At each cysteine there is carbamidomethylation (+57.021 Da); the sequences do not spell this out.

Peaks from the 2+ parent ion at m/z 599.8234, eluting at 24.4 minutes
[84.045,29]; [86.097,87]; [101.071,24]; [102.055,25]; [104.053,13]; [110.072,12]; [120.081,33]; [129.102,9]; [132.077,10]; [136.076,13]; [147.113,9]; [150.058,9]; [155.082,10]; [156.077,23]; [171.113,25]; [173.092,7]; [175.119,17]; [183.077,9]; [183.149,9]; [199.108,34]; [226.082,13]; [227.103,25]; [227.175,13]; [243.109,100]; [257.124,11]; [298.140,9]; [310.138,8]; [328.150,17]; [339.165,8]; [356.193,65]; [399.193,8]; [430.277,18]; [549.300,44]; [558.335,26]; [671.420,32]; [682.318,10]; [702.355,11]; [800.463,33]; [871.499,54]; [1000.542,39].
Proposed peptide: TPEAELQALAR (0.99)
PTMs: none
Chemical formula: C51H87N15O18
Precursor error: -2.6 ppm
Explained intensity: 57%
From protein: Ribosome biogenesis regulatory protein homolog (RRS1, Q15050)
Location: 56-66
Protein's organism: Homo sapiens
Interpreted peaks:
84.045 imm E-H2O
86.097 imm L/I
101.071 imm Q
102.055 imm E
171.113 a2+
175.119 y1+
199.108 b2+
227.103 PE internal
298.140 PEA internal
310.138 b3-H2O+
328.150 b3+
430.277 y4+
549.300 y10++
558.335 y5+
671.420 y6+
800.463 y7+
871.499 y8+
1000.542 y9+

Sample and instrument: Species sampled: Homo sapiens. Deep proteome profiling of two hepatocellular carcinoma cell lines, Hep3B and MHCC97H, for the Chinese Human Proteome Project covering chromosomes 1, 8 and 20. Each cell line lysate was digested and separated into 24 fractions, and each was analysed in two technical replicates. Experimental condition: run type: fraction series; strain: Hep3B; material: cells; health: hepatocellular carcinoma; method: Q Exactive, data-dependent LC-MS/MS; fraction: fraction 23. Precursor fragmentation: HCD.